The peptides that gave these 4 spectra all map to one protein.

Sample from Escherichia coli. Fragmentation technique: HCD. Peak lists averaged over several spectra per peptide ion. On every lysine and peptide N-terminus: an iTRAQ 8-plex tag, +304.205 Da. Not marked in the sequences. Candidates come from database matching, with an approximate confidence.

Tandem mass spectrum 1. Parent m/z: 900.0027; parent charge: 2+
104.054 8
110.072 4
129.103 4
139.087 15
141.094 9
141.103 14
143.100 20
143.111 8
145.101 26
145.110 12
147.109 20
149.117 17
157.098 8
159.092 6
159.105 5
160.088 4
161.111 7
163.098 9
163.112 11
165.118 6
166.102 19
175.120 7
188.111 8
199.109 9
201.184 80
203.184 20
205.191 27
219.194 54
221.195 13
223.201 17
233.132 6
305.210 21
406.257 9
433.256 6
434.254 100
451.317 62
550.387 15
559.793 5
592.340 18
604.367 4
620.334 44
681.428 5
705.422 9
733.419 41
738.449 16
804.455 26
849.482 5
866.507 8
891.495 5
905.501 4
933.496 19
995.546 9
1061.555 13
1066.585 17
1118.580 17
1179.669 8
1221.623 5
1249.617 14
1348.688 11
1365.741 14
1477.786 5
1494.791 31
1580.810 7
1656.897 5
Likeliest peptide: EWLAEQGMVK (prob. 99%)
Fragment matches: y1 = 451.317 | y2 = 550.387 | y3 = 681.428 | y4 = 738.449 | y5 = 866.507 | y6 = 995.546 | y7 = 1066.585 | y8 = 1179.669 | y9 = 1365.741 | b1 = 434.254 | b2 = 620.334 | b3 = 733.419 | b4 = 804.455 | b5 = 933.496 | b6 = 1061.555 | b7 = 1118.580 | b8 = 1249.617 | b9 = 1348.688 | y5-NH3 = 849.482 | a1 = 406.257 | a2 = 592.340 | a3 = 705.422 | a5 = 905.501 | a8 = 1221.623 | precursor-NH3++ = 891.495 | M immonium = 104.054 | W immonium = 159.092 | tag ion = 305.210

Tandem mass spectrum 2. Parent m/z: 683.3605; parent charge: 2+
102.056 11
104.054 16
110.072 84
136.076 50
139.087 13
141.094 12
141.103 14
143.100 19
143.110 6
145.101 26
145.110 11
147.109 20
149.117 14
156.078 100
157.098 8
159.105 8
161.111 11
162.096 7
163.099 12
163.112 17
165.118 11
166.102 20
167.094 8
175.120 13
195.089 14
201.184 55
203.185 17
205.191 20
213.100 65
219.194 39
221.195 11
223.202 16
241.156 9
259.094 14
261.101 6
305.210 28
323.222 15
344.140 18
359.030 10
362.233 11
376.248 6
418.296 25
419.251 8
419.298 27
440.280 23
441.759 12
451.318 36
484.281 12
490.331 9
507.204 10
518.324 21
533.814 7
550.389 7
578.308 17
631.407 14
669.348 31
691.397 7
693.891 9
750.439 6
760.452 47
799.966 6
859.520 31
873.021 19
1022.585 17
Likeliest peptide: GGVLEVYMGH (prob. 99%)
Fragment matches: y1 = 156.078 | y2 = 213.100 | y3 = 344.140 | y4 = 507.204 | b1 = 362.233 | b2 = 419.251 | b3 = 518.324 | b4 = 631.407 | b5 = 760.452 | b6 = 859.520 | b7 = 1022.585 | y2-H2O = 195.089 | a3 = 490.331 | E immonium = 102.056 | M immonium = 104.054 | H immonium = 110.072 | Y immonium = 136.076 | tag ion = 305.210

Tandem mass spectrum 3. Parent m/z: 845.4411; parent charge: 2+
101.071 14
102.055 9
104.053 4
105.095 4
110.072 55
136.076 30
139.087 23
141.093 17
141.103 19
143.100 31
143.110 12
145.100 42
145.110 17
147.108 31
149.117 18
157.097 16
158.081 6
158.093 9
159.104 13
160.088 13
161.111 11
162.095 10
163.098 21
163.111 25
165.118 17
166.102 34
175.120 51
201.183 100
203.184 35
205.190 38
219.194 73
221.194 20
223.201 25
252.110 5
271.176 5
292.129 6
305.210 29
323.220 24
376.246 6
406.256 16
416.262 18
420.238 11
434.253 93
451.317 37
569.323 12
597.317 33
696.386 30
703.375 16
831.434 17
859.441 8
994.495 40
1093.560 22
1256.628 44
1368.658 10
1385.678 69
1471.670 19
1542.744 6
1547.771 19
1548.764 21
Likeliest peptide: EYVYQSAEQLR (prob. 99%)
Fragment matches: y1 = 175.120 | y3 = 416.262 | y6 = 703.375 | y7 = 831.434 | y8 = 994.495 | y9 = 1093.560 | y10 = 1256.628 | b1 = 434.253 | b2 = 597.317 | b3 = 696.386 | b4 = 859.441 | y1-NH3 = 158.093 | y2-NH3 = 271.176 | a1 = 406.256 | a2 = 569.323 | Q immonium = 101.071 | E immonium = 102.055 | Y immonium = 136.076 | tag ion = 305.210

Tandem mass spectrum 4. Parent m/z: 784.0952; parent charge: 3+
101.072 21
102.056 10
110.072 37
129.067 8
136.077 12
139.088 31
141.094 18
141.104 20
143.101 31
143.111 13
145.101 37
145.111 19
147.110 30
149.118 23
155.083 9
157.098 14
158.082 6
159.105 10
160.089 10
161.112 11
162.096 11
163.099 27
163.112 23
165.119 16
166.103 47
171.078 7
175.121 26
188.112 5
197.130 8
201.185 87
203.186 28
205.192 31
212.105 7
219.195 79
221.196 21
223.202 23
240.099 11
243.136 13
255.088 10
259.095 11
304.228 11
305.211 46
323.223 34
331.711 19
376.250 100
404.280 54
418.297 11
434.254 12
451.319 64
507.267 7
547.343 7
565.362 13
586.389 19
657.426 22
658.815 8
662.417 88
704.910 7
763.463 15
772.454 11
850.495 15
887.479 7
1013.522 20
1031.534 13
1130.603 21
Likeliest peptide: APLAN(deam)N(deam)GSVLEQSTPNK (prob. 99%)
Fragment matches: y1 = 451.319 | y2 = 565.362 | y3 = 662.417 | y3++ = 331.711 | y4 = 763.463 | y5 = 850.495 | b1 = 376.250 | b3 = 586.389 | b4 = 657.426 | b5 = 772.454 | b6 = 887.479 | b8 = 1031.534 | b9 = 1130.603 | b8-H2O = 1013.522 | Q immonium = 101.072 | E immonium = 102.056 | tag ion = 305.211

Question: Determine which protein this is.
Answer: Glucose-1-phosphatase (agp, P19926).

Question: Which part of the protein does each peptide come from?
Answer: APLANNGSVLEQSTPNK (44-60), GGVLEVYMGH (75-84), EWLAEQGMVK (88-97), EYVYQSAEQLR (360-370).

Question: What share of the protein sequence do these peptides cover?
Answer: They account for 48 of the protein's 413 residues (12%).